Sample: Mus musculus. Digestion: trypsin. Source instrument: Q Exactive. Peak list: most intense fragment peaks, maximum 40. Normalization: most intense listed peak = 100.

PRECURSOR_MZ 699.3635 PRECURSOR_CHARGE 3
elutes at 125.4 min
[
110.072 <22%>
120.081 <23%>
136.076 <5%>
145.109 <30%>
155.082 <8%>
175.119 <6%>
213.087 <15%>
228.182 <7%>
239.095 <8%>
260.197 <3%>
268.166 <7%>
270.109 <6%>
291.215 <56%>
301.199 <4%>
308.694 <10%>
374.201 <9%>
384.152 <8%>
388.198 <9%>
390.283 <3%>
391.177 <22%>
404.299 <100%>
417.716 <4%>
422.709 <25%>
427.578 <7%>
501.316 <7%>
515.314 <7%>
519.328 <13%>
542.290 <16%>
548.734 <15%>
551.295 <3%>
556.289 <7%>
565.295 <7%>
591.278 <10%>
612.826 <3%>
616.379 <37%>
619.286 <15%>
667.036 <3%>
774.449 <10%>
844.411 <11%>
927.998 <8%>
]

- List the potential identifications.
  1. [iTRAQ4plex]-MDIDRS[Phospho]PGLLGTPDLK[iTRAQ4plex] [99%]

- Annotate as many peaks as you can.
  y2 404.299; y1 291.215; y4 616.379; cleaved tag 145.109; b6-H3PO4++ 422.709; b2 391.177; b4 619.286; b8++ 548.734; PD internal 213.087; y3 519.328; b6-H3PO4 844.411; y4++ 308.694; y6 774.449; b5++ 388.198; PG internal 155.082; b9-H3PO4++ 556.289; y3-H2O 501.316; PGL internal 268.166; b10-H3PO4++ 612.826